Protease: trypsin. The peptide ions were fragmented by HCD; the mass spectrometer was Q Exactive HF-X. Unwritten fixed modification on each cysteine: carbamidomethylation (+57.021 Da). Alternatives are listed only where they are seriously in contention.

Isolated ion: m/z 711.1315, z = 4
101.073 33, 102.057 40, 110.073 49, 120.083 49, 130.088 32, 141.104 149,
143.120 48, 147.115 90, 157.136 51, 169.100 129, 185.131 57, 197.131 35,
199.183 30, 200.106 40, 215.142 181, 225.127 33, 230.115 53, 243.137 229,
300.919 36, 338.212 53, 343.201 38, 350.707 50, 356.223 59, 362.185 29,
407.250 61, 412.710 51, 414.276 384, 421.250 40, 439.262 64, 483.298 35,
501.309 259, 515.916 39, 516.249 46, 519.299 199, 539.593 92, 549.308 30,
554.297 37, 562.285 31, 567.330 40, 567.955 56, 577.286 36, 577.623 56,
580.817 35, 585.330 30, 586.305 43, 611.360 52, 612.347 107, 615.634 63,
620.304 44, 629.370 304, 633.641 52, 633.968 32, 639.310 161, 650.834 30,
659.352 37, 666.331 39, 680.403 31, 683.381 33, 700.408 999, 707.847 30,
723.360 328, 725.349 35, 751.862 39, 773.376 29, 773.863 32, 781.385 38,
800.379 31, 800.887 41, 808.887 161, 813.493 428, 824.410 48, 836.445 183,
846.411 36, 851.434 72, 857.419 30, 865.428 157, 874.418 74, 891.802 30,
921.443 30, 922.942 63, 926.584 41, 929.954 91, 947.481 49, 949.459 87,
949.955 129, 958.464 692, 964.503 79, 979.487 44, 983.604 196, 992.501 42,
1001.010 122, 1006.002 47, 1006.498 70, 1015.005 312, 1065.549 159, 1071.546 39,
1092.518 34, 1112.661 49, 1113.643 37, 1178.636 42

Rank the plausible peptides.
APFGGGVHTPELHSDNLEGLIAQSPGIK
Reliability: 0.99

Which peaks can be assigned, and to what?
  101.073 imm Q
  102.057 imm E
  110.073 imm H
  120.083 imm F
  130.088 y1-NH3
  141.104 a2
  147.115 y1
  157.136 internal IA-CO
  169.100 b2
  185.131 internal IA
  200.106 internal AQ
  215.142 internal EL-CO
  225.127 internal EL-H2O
  243.137 internal EL
  350.707 y7++
  362.185 b8++
  407.250 y8++
  412.710 b9++
  414.276 y4
  483.298 y5-H2O
  501.309 y5
  539.593 b16+++
  577.286 b17+++
  577.623 b17+++ M+1
  586.305 b7
  611.360 y6-H2O
  612.347 y6-NH3
  620.304 b18+++
  629.370 y6
  639.310 b19+++
  650.834 b13++
  683.381 y7-NH3
  700.408 y7
  723.360 b8
  751.862 b15++
  800.379 b16-NH3++
  800.887 b16-NH3++ M+1
  808.887 b16++
  813.493 y8
  824.410 b9
  865.428 b17++
  891.802 y26+++
  921.443 b18-NH3++
  926.584 y9
  929.954 b18++
  949.459 b19-H2O++
  949.955 b19-NH3++
  958.464 b19++
  983.604 y10
  1006.002 b20-H2O++
  1006.498 b20-NH3++
  1015.005 b20++
  1071.546 b21++